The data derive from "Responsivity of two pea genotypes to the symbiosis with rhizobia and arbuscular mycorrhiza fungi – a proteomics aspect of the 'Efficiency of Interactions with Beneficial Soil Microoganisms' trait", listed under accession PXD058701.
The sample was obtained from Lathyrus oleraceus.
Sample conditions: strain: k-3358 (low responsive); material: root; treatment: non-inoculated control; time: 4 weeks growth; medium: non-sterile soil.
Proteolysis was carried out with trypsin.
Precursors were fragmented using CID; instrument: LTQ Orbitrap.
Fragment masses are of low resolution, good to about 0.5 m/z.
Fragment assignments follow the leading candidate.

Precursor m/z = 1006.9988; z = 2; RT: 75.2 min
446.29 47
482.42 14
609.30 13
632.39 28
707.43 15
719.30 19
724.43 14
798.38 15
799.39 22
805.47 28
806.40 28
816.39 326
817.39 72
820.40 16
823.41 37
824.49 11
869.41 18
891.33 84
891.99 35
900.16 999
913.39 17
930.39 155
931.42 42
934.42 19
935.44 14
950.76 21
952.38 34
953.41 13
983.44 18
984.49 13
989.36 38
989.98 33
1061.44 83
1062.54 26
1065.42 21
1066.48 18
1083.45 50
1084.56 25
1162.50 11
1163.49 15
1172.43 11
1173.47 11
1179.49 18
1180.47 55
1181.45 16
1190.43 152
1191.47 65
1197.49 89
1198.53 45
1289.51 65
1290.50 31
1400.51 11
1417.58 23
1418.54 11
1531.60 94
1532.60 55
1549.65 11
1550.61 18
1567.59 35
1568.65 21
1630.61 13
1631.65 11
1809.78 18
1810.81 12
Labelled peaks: 900.16 y16²⁺ | 816.39 y7 | 930.39 y8 | 1190.43 y10 | 1531.60 y13 | 1197.49 b11 | 891.33 y16-H2O²⁺ or y16-NH3²⁺ | 1061.44 y9 | 817.39 y7+i | 1191.47 y10+i | 1289.51 y11 | 1180.47 b11-NH3 | 1532.60 y13+i | 1083.45 b10 | 446.29 y4 | 1198.53 b11+i | 931.42 y8+i | 823.41 b8 | 1567.59 b14 | 952.38 b9 | 1290.50 y11+i | 805.47 b8-H2O | 632.39 y5 | 1062.54 y9+i | 1084.56 b10+i | 1417.58 y12 | 799.39 y7-NH3 | 1065.42 b10-H2O | 1568.65 b14+i | 934.42 b9-H2O | 719.30 y6 | 1179.49 b11-H2O | 1809.78 b16 | 1181.45 b11-NH3+i | 953.41 b9+i | 1810.81 b16+i | 1418.54 y12+i | 824.49 b8+i | 1549.65 b14-H2O
Best candidate: ITPAVNQVEMNPSWNQGK
Probability correct: 0.99
Modifications: none
Chemical formula: C87H137N25O28S
Error: +2.2 ppm
Backbone bonds with an ion: 12 of 17
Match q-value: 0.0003
Source protein: NADP-dependent oxidoreductase domain-containing protein (KIW84_074150, A0A9D4VRG1)
Residues: 175-192